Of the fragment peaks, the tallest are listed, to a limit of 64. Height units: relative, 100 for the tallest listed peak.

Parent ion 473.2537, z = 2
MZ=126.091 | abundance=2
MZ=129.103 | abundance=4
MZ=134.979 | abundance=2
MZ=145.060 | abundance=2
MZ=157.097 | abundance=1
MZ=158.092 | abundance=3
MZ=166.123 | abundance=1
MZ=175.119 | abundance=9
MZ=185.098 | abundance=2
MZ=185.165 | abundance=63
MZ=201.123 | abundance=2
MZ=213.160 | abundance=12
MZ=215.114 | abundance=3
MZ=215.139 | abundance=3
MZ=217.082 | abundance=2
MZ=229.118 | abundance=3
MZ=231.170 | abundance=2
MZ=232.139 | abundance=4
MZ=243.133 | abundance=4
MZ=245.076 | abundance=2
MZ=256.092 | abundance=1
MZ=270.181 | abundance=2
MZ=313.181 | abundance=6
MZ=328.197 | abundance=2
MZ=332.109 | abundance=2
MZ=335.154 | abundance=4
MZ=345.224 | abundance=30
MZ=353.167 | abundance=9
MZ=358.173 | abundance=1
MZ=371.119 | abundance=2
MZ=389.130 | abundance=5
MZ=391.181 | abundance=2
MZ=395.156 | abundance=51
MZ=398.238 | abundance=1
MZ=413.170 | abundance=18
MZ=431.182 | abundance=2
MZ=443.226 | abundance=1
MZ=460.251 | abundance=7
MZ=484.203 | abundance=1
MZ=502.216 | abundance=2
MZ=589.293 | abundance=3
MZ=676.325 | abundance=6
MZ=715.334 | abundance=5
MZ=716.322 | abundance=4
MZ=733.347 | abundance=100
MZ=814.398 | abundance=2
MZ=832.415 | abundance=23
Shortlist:
1) IVGSEDLGR (confidence 99%)
Modifications: none | Elemental formula: C39H68N12O15 | Theoretical neutral mass: 944.4927 Da | Mass error: +0.1 ppm | Share of listed intensity explained: 73% | Bonds covered: 8 of 8 | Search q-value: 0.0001 | Observed mass: 944.493 Da | Termini: one end was not made by the enzyme
Fragment ions: 129.103 (internal VG-CO); 145.060 (internal GS); 157.097 (internal VG); 158.092 (y1-NH3); 175.119 (y1); 185.165 (a2); 201.123 (internal DL-CO); 213.160 (b2); 215.114 (y2-NH3); 217.082 (internal SE); 229.118 (internal DL); 232.139 (y2); 245.076 (internal ED); 270.181 (b3); 328.197 (y3-NH3); 332.109 (internal SED); 345.224 (y3); 358.173 (y7-H2O 2+); 389.130 (internal GSED); 443.226 (y4-NH3); 460.251 (y4); 589.293 (y5); 676.325 (y6); 715.334 (y7-H2O); 716.322 (y7-NH3); 733.347 (y7); 814.398 (y8-H2O); 832.415 (y8)

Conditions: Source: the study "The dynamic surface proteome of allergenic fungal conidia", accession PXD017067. The sample: strain: CEA10; material: resting conidia. The protease here was trypsin. Mass spectrometer used: Q Exactive.